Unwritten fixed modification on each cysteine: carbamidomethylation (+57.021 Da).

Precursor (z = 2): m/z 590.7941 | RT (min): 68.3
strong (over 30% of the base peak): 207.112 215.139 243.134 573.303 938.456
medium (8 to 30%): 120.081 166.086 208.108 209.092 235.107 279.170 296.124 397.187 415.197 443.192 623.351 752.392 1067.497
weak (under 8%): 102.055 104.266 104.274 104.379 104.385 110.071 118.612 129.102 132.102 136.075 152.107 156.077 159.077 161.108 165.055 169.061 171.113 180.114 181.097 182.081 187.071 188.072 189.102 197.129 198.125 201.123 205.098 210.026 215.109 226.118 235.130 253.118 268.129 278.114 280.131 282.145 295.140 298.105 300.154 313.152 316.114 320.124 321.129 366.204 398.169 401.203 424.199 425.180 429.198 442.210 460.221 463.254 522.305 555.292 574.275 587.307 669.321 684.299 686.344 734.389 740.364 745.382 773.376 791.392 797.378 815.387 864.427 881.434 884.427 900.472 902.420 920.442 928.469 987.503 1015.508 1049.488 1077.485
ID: LEGEETRLSF, probability 0.99
Modifications: none; Monoisotopic mass: 1179.5772 Da; Precursor mass error: -3.0 ppm; Explained intensity: 54%; Backbone bonds with an ion: 9 of 9; Source protein: Neurofilament light polypeptide (NEFL, P07196); Protein positions: 393-402; Taxon: Homo sapiens; Neutral mass: 1179.574 Da; Stretches of unproven order: none
Peak identities: imm. E = 102.055, imm. F = 120.081, int. EG-CO = 159.077, y1 = 166.086, int. EG-H2O = 169.061, int. EG = 187.071, int. LS = 201.123, a2 = 215.139, y2-H2O = 235.107, b2 = 243.134, y2 = 253.118, b3-H2O = 282.145, int. EGE-H2O = 298.105, b3 = 300.154, int. EGE = 316.114, y3 = 366.204, a4 = 401.203, b4 = 429.198, y4 = 522.305, y5 = 623.351, y6-H2O = 734.389, y6 = 752.392, b7-H2O = 797.378, b7 = 815.387, y7 = 881.434, a8 = 900.472, y8-H2O = 920.442, b8 = 928.469, y8 = 938.456, a9 = 987.503, b9 = 1015.508, y9-H2O = 1049.488, y9 = 1067.497

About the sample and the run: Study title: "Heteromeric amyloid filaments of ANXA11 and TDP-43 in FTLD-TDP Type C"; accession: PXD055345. Derived from Homo sapiens. Recorded for this sample: material: prefrontal cortex, sarkosyl-insoluble filament extract; clinical group: FTLD-TDP type C; extract: sarkosyl-insoluble, chymotrypsin digest; fraction: 1. The peptides result from digestion with chymotrypsin. Fragmentation was carried out by HCD, with Q Exactive Plus as the instrument.